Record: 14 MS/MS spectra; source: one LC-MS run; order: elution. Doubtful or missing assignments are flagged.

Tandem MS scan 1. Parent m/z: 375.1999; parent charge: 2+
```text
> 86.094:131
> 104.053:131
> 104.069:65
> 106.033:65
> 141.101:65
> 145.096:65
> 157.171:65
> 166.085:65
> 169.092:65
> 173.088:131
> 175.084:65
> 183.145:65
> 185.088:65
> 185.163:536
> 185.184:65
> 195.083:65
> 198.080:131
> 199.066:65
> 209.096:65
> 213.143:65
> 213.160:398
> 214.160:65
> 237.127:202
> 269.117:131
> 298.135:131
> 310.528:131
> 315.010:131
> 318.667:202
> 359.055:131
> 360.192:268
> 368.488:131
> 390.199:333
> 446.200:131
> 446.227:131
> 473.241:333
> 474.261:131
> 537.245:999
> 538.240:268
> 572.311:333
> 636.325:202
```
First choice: IVM[Oxidation]GSAR (confidence 85%)
Molecular formula: C30H56N10O10S | Matched intensity: 66% | Protein: Large ribosomal subunit protein uL11 (rplK, P66052) | Precursor neutral mass: 748.385 Da
Peak assignments:
```text
> 86.094:131 imm. L/I
> 104.053:131 imm. M
> 104.069:65 ?
> 106.033:65 ?
> 141.101:65 ?
> 145.096:65 ?
> 157.171:65 ?
> 166.085:65 ?
> 169.092:65 ?
> 173.088:131 ?
> 175.084:65 ?
> 183.145:65 ?
> 185.088:65 ?
> 185.163:536 a2
> 185.184:65 ?
> 195.083:65 ?
> 198.080:131 ?
> 199.066:65 ?
> 209.096:65 ?
> 213.143:65 ?
> 213.160:398 b2
> 214.160:65 b2 isotope
> 237.127:202 y5-64^2+
> 269.117:131 y5^2+
> 298.135:131 ?
> 310.528:131 ?
> 315.010:131 ?
> 318.667:202 y6^2+
> 359.055:131 ?
> 360.192:268 b3
> 368.488:131 ?
> 390.199:333 y4
> 446.200:131 ?
> 446.227:131 ?
> 473.241:333 y5-64
> 474.261:131 ?
> 537.245:999 y5
> 538.240:268 y5 isotope
> 572.311:333 y6-64
> 636.325:202 y6
```

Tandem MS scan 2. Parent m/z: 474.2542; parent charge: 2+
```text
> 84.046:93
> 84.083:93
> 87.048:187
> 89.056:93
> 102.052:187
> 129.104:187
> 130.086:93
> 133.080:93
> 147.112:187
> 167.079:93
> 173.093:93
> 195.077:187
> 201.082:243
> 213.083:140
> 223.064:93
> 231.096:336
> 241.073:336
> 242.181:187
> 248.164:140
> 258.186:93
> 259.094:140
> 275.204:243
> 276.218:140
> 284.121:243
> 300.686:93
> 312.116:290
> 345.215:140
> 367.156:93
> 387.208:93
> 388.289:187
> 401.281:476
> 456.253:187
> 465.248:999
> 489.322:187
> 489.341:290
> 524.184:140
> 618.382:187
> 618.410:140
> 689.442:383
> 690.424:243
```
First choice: EEAETIKK (confidence 95%)
Molecular formula: C40H70N10O16 | Matched intensity: 57% | Protein: Large ribosomal subunit protein bL12 (rplL, P55834) | Precursor neutral mass: 946.494 Da
Peak assignments:
```text
> 84.046:93 imm. E-18
> 84.083:93 imm. K-17
> 87.048:187 ?
> 89.056:93 ?
> 102.052:187 a1
> 129.104:187 y1-18
> 130.086:93 y1-17
> 133.080:93 ?
> 147.112:187 y1
> 167.079:93 ?
> 173.093:93 ?
> 195.077:187 ?
> 201.082:243 ?
> 213.083:140 ?
> 223.064:93 ?
> 231.096:336 a2
> 241.073:336 b2-18
> 242.181:187 ?
> 248.164:140 ?
> 258.186:93 y2-17
> 259.094:140 b2
> 275.204:243 y2
> 276.218:140 ?
> 284.121:243 ?
> 300.686:93 y5-18^2+
> 312.116:290 b3-18
> 345.215:140 y6^2+
> 367.156:93 ?
> 387.208:93 ?
> 388.289:187 y3
> 401.281:476 ?
> 456.253:187 ?
> 465.248:999 precursor-18^2+
> 489.322:187 ?
> 489.341:290 y4
> 524.184:140 ?
> 618.382:187 y5
> 618.410:140 ?
> 689.442:383 y6
> 690.424:243 ?
```

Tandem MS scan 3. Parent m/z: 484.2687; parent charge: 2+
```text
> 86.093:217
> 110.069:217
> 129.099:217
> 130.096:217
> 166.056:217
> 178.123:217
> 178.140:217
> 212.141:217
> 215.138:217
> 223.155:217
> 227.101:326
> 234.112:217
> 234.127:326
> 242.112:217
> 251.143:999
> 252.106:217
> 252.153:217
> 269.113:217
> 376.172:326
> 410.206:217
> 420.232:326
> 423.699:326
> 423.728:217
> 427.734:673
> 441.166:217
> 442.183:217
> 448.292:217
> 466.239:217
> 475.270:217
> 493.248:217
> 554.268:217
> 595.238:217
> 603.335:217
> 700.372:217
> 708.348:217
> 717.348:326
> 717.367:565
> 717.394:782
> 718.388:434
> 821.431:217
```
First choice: LHNQTNLK (confidence 99%)
Molecular formula: C41H70N14O13 | Matched intensity: 40% | Protein: Signal recognition particle receptor FtsY (ftsY, O25458) | Precursor neutral mass: 966.523 Da
Peak assignments:
```text
> 86.093:217 ?
> 110.069:217 imm. H
> 129.099:217 ?
> 130.096:217 ?
> 166.056:217 ?
> 178.123:217 ?
> 178.140:217 ?
> 212.141:217 ?
> 215.138:217 ?
> 223.155:217 a2
> 227.101:326 ?
> 234.112:217 ?
> 234.127:326 ?
> 242.112:217 ?
> 251.143:999 b2
> 252.106:217 ?
> 252.153:217 ?
> 269.113:217 ?
> 376.172:326 ?
> 410.206:217 ?
> 420.232:326 ?
> 423.699:326 ?
> 423.728:217 ?
> 427.734:673 y7^2+
> 441.166:217 ?
> 442.183:217 ?
> 448.292:217 ?
> 466.239:217 ?
> 475.270:217 y4
> 493.248:217 b4
> 554.268:217 ?
> 595.238:217 ?
> 603.335:217 y5
> 700.372:217 y6-17
> 708.348:217 b6
> 717.348:326 ?
> 717.367:565 ?
> 717.394:782 y6
> 718.388:434 y6 isotope
> 821.431:217 b7
```

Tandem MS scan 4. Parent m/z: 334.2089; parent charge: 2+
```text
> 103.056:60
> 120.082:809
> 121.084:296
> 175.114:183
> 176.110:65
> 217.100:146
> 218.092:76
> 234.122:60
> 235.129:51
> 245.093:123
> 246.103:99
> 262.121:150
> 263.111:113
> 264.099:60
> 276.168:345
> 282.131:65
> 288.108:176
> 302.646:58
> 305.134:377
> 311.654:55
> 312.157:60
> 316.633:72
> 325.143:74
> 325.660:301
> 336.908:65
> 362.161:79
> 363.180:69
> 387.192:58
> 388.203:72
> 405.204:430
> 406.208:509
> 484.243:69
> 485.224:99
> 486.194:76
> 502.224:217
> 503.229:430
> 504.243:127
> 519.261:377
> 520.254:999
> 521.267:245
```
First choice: none found
Precursor neutral mass: 666.403 Da

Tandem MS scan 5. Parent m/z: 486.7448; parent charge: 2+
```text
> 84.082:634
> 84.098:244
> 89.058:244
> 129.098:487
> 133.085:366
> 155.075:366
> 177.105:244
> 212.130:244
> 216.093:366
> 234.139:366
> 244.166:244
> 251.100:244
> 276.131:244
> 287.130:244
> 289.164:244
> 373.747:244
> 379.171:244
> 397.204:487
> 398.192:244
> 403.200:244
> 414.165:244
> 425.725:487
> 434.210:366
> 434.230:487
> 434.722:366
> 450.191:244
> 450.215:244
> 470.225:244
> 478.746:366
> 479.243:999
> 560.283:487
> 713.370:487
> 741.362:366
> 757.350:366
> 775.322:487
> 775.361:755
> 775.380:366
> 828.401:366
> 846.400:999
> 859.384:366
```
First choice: no reliable match
Precursor neutral mass: 971.475 Da

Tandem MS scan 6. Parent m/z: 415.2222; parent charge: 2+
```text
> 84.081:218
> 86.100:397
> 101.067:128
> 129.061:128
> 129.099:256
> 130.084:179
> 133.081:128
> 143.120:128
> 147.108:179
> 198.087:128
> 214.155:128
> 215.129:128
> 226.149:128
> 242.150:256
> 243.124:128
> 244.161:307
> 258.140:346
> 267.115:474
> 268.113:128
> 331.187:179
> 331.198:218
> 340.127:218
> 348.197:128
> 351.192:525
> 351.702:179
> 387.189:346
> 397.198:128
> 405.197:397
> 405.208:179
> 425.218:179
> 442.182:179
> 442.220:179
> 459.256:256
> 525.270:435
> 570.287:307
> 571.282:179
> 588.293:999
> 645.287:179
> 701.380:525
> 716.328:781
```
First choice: GAIEQSPK (confidence 65%) / GALEQSPK (confidence 30%)
I/L variants: identical fragment masses.
Precursor neutral mass: 828.430 Da
Peak assignments (top candidate):
```text
> 84.081:218 imm. K-17
> 86.100:397 ?
> 101.067:128 a2
> 129.061:128 b2
> 129.099:256 y1-18
> 130.084:179 y1-17
> 133.081:128 ?
> 143.120:128 ?
> 147.108:179 y1
> 198.087:128 ?
> 214.155:128 a3
> 215.129:128 ?
> 226.149:128 y2-18
> 242.150:256 b3
> 243.124:128 ?
> 244.161:307 y2
> 258.140:346 ?
> 267.115:474 ?
> 268.113:128 ?
> 331.187:179 ?
> 331.198:218 y3
> 340.127:218 ?
> 348.197:128 ?
> 351.192:525 y6^2+
> 351.702:179 ?
> 387.189:346 ?
> 397.198:128 ?
> 405.197:397 ?
> 405.208:179 ?
> 425.218:179 ?
> 442.182:179 int(EQSP)
> 442.220:179 y4-17
> 459.256:256 y4
> 525.270:435 ?
> 570.287:307 y5-18
> 571.282:179 y5-17
> 588.293:999 y5
> 645.287:179 ?
> 701.380:525 y6
> 716.328:781 ?
```

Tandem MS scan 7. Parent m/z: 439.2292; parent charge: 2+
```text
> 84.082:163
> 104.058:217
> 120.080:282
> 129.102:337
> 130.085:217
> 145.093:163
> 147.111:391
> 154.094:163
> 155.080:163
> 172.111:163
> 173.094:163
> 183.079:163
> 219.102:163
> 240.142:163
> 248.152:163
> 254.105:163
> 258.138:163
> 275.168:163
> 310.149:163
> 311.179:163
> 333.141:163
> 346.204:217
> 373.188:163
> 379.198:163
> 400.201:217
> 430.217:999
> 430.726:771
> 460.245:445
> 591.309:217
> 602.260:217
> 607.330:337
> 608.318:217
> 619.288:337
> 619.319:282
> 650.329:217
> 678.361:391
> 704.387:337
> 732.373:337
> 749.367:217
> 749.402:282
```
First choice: QAAFNAQK (confidence 98%)
Molecular formula: C38H60N12O12 | Matched intensity: 38% | Protein: Hydroxyethylthiazole kinase (thiM, O25516) | Precursor neutral mass: 876.444 Da
Peak assignments:
```text
> 84.082:163 imm. K-17
> 104.058:217 ?
> 120.080:282 imm. F
> 129.102:337 y1-18
> 130.085:217 y1-17
> 145.093:163 ?
> 147.111:391 y1
> 154.094:163 ?
> 155.080:163 ?
> 172.111:163 ?
> 173.094:163 ?
> 183.079:163 ?
> 219.102:163 ?
> 240.142:163 ?
> 248.152:163 ?
> 254.105:163 ?
> 258.138:163 ?
> 275.168:163 y2
> 310.149:163 ?
> 311.179:163 ?
> 333.141:163 ?
> 346.204:217 y3
> 373.188:163 ?
> 379.198:163 ?
> 400.201:217 ?
> 430.217:999 precursor-18^2+
> 430.726:771 precursor-18^2+ isotope
> 460.245:445 y4
> 591.309:217 ?
> 602.260:217 ?
> 607.330:337 ?
> 608.318:217 ?
> 619.288:337 ?
> 619.319:282 ?
> 650.329:217 ?
> 678.361:391 ?
> 704.387:337 ?
> 732.373:337 ?
> 749.367:217 ?
> 749.402:282 ?
```

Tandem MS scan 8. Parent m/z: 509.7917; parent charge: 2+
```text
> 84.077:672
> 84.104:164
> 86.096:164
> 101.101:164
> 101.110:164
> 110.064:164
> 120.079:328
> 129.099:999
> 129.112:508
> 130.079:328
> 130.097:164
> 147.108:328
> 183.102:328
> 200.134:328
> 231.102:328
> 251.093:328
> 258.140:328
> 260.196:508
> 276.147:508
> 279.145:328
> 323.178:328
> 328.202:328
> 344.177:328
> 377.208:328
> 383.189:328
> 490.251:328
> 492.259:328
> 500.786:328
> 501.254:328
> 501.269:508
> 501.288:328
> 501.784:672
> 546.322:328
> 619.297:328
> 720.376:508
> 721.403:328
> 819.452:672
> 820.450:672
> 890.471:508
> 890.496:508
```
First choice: KAVTELTEK (confidence 99%)
Molecular formula: C44H79N11O16 | Matched intensity: 49% | Precursor neutral mass: 1017.569 Da
Peak assignments:
```text
> 84.077:672 imm. K-17
> 84.104:164 ?
> 86.096:164 imm. L/I
> 101.101:164 ?
> 101.110:164 a1
> 110.064:164 ?
> 120.079:328 ?
> 129.099:999 y1-18
> 129.112:508 ?
> 130.079:328 ?
> 130.097:164 ?
> 147.108:328 y1
> 183.102:328 ?
> 200.134:328 b2
> 231.102:328 ?
> 251.093:328 ?
> 258.140:328 y2-18
> 260.196:508 ?
> 276.147:508 y2
> 279.145:328 ?
> 323.178:328 ?
> 328.202:328 ?
> 344.177:328 int(TEL)
> 377.208:328 y3
> 383.189:328 ?
> 490.251:328 ?
> 492.259:328 ?
> 500.786:328 precursor-18^2+
> 501.254:328 ?
> 501.269:508 ?
> 501.288:328 precursor-17^2+
> 501.784:672 ?
> 546.322:328 ?
> 619.297:328 y5
> 720.376:508 y6
> 721.403:328 ?
> 819.452:672 y7
> 820.450:672 y7 isotope
> 890.471:508 y8
> 890.496:508 ?
```

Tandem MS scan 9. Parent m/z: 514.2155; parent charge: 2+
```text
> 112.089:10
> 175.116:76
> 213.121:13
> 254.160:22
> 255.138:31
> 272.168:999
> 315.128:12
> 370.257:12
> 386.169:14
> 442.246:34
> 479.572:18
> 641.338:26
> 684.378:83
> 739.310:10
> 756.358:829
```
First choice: RDYDTDSR (confidence 60%)
Precursor neutral mass: 1026.416 Da
Peak assignments:
```text
> 112.089:10 imm. R-17
> 175.116:76 y1
> 213.121:13 ?
> 254.160:22 ?
> 255.138:31 ?
> 272.168:999 ?
> 315.128:12 ?
> 370.257:12 ?
> 386.169:14 ?
> 442.246:34 ?
> 479.572:18 ?
> 641.338:26 ?
> 684.378:83 ?
> 739.310:10 y6-17
> 756.358:829 ?
```

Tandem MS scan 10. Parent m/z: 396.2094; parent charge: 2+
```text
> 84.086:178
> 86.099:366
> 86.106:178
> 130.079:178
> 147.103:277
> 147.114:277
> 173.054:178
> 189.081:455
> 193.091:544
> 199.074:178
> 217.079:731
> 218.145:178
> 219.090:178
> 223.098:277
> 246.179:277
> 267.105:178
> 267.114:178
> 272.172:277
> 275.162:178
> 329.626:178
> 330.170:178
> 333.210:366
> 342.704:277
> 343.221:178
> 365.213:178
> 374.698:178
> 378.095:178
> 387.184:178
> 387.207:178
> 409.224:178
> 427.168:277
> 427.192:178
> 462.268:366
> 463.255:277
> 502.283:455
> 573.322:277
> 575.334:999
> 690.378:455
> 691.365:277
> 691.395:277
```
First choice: TDIESVK (confidence 85%) / SEIESVK (confidence 5%)
Another sequence also explains some of the peaks.
Molecular formula: C33H58N8O14 | Matched intensity: 43% | Precursor neutral mass: 790.404 Da
Peak assignments (top candidate):
```text
> 84.086:178 ?
> 86.099:366 imm. L/I
> 86.106:178 ?
> 130.079:178 ?
> 147.103:277 ?
> 147.114:277 y1
> 173.054:178 ?
> 189.081:455 a2
> 193.091:544 ?
> 199.074:178 b2-18
> 217.079:731 b2
> 218.145:178 ?
> 219.090:178 ?
> 223.098:277 ?
> 246.179:277 y2
> 267.105:178 ?
> 267.114:178 ?
> 272.172:277 ?
> 275.162:178 ?
> 329.626:178 ?
> 330.170:178 b3
> 333.210:366 y3
> 342.704:277 ?
> 343.221:178 ?
> 365.213:178 ?
> 374.698:178 ?
> 378.095:178 ?
> 387.184:178 ?
> 387.207:178 precursor-18^2+
> 409.224:178 ?
> 427.168:277 ?
> 427.192:178 ?
> 462.268:366 y4
> 463.255:277 ?
> 502.283:455 ?
> 573.322:277 ?
> 575.334:999 y5
> 690.378:455 y6
> 691.365:277 ?
> 691.395:277 ?
```

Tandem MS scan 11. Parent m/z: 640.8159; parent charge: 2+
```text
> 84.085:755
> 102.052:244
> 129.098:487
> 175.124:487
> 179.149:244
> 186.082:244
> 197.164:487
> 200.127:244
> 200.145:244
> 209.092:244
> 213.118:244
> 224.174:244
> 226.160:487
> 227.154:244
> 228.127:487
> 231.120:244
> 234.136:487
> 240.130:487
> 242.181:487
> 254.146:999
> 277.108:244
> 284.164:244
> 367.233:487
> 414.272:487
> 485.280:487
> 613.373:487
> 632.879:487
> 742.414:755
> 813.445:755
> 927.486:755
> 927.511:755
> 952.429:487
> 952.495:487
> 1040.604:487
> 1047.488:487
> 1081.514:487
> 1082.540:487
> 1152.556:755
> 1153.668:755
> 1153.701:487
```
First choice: KAEIFENQSSK (confidence 90%)
Molecular formula: C55H89N15O20 | Matched intensity: 16% | Precursor neutral mass: 1279.617 Da
Peak assignments:
```text
> 84.085:755 ?
> 102.052:244 ?
> 129.098:487 ?
> 175.124:487 ?
> 179.149:244 ?
> 186.082:244 ?
> 197.164:487 ?
> 200.127:244 ?
> 200.145:244 b2
> 209.092:244 ?
> 213.118:244 ?
> 224.174:244 ?
> 226.160:487 ?
> 227.154:244 ?
> 228.127:487 ?
> 231.120:244 ?
> 234.136:487 y2
> 240.130:487 ?
> 242.181:487 ?
> 254.146:999 ?
> 277.108:244 ?
> 284.164:244 ?
> 367.233:487 ?
> 414.272:487 ?
> 485.280:487 ?
> 613.373:487 ?
> 632.879:487 ?
> 742.414:755 ?
> 813.445:755 ?
> 927.486:755 ?
> 927.511:755 ?
> 952.429:487 ?
> 952.495:487 y8
> 1040.604:487 ?
> 1047.488:487 b9
> 1081.514:487 y9
> 1082.540:487 ?
> 1152.556:755 y10
> 1153.668:755 ?
> 1153.701:487 ?
```
Looks chimeric with: KLINAEKPNVR (2+, m/z 641.38): 485.28 = y4; 613.37 = y5; 742.41 = y6; 927.51 = y8; 1153.67 = y10

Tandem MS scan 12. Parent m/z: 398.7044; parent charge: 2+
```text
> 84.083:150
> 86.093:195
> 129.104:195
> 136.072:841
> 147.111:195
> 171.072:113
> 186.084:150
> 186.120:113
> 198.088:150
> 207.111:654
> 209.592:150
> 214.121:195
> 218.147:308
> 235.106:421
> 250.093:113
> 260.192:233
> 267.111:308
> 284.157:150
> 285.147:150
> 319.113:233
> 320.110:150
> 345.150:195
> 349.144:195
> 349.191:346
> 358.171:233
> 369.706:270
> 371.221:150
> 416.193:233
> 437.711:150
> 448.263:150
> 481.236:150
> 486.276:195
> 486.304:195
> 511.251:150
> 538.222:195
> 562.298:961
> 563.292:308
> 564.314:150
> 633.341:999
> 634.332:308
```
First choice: YANVMAK (confidence 99%)
Molecular formula: C35H57N9O10S | Matched intensity: 59% | Precursor neutral mass: 795.394 Da
Peak assignments:
```text
> 84.083:150 ?
> 86.093:195 ?
> 129.104:195 y1-18
> 136.072:841 a1
> 147.111:195 y1
> 171.072:113 ?
> 186.084:150 int(AN)
> 186.120:113 int(NV-28)
> 198.088:150 ?
> 207.111:654 a2
> 209.592:150 ?
> 214.121:195 int(NV)
> 218.147:308 y2
> 235.106:421 b2
> 250.093:113 ?
> 260.192:233 ?
> 267.111:308 ?
> 284.157:150 ?
> 285.147:150 ?
> 319.113:233 ?
> 320.110:150 ?
> 345.150:195 ?
> 349.144:195 b3
> 349.191:346 y3
> 358.171:233 ?
> 369.706:270 ?
> 371.221:150 ?
> 416.193:233 int(ANVM)
> 437.711:150 ?
> 448.263:150 y4
> 481.236:150 ?
> 486.276:195 ?
> 486.304:195 ?
> 511.251:150 ?
> 538.222:195 ?
> 562.298:961 y5
> 563.292:308 y5 isotope
> 564.314:150 ?
> 633.341:999 y6
> 634.332:308 ?
```

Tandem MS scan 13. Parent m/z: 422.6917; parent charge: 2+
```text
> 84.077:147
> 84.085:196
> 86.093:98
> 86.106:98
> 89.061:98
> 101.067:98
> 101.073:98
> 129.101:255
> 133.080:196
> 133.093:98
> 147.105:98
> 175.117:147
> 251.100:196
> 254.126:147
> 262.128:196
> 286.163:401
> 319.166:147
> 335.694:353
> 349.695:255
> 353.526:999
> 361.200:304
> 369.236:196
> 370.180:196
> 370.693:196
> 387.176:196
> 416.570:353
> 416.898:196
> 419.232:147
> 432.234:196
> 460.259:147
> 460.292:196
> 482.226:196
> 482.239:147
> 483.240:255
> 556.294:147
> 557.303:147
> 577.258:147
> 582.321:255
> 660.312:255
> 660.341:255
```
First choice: unassigned
Precursor neutral mass: 843.369 Da

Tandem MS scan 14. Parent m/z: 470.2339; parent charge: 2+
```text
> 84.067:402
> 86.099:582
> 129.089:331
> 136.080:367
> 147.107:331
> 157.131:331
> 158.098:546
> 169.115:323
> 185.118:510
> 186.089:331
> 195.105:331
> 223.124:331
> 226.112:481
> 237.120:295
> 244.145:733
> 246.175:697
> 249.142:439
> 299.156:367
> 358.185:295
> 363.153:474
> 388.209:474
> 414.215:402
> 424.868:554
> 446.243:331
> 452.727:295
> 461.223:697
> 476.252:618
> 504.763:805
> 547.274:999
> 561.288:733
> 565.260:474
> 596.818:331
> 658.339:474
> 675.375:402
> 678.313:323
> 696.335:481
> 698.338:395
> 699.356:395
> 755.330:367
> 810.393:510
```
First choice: ENHIAMPK (confidence 90%)
Molecular formula: C40H66N12O12S | Matched intensity: 25% | Precursor neutral mass: 938.453 Da
Peak assignments:
```text
> 84.067:402 ?
> 86.099:582 imm. L/I
> 129.089:331 ?
> 136.080:367 ?
> 147.107:331 ?
> 157.131:331 ?
> 158.098:546 ?
> 169.115:323 ?
> 185.118:510 ?
> 186.089:331 ?
> 195.105:331 ?
> 223.124:331 ?
> 226.112:481 ?
> 237.120:295 ?
> 244.145:733 ?
> 246.175:697 ?
> 249.142:439 ?
> 299.156:367 ?
> 358.185:295 y3-17
> 363.153:474 b3-18
> 388.209:474 ?
> 414.215:402 ?
> 424.868:554 ?
> 446.243:331 y4
> 452.727:295 ?
> 461.223:697 precursor-18^2+
> 476.252:618 ?
> 504.763:805 ?
> 547.274:999 b5-18
> 561.288:733 ?
> 565.260:474 b5
> 596.818:331 ?
> 658.339:474 ?
> 675.375:402 ?
> 678.313:323 b6-18
> 696.335:481 b6
> 698.338:395 ?
> 699.356:395 ?
> 755.330:367 ?
> 810.393:510 ?
```

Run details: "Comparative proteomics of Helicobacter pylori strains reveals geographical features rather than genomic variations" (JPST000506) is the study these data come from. The sample: organism: Helicobacter pylori. The enzyme used for digestion was trypsin.